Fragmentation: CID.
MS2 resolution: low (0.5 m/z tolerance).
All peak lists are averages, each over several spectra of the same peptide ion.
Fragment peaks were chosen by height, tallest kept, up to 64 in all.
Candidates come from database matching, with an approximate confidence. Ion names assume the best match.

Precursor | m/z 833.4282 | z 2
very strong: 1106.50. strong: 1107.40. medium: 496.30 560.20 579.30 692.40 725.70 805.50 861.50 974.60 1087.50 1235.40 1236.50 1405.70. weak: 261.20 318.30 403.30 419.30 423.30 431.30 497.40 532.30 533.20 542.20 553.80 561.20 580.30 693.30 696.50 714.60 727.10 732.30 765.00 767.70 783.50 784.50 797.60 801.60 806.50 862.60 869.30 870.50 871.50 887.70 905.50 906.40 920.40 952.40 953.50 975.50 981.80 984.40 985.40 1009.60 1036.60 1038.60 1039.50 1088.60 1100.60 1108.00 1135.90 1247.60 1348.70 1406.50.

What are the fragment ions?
[(261.20, "b2"), (318.30, "b3"), (403.30, "a4"), (419.30, "y3"), (431.30, "b4"), (532.30, "a5"), (553.80, "y9++"), (560.20, "b5"), (579.30, "y4"), (580.30, "y4 13C"), (692.40, "y5"), (693.30, "y5 13C"), (696.50, "b7-H2O"), (805.50, "y6"), (806.50, "y6 13C"), (861.50, "b8"), (862.60, "b8 13C"), (952.40, "y7"), (953.50, "y7 13C"), (974.60, "b9"), (975.50, "b9 13C"), (1009.60, "y8"), (1087.50, "b10"), (1106.50, "y9"), (1107.40, "y9 13C"), (1235.40, "y10"), (1236.50, "y10 13C"), (1247.60, "b11"), (1348.70, "y11"), (1405.70, "y12"), (1406.50, "y12 13C")]

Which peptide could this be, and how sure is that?
M[Oxidation]LGLEPGFIIC[Carbamidomethyl]PFR 0.99

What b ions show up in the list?
b2, b3, b4, b5, b8, b9, b10 and b11.

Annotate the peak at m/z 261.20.
The signal at m/z 261.20 is annotated b2: the first 2 residues (ML), charge 1+.

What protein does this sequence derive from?
L-2-hydroxyglutarate dehydrogenase (lhgD, P37339), residues 210 to 223.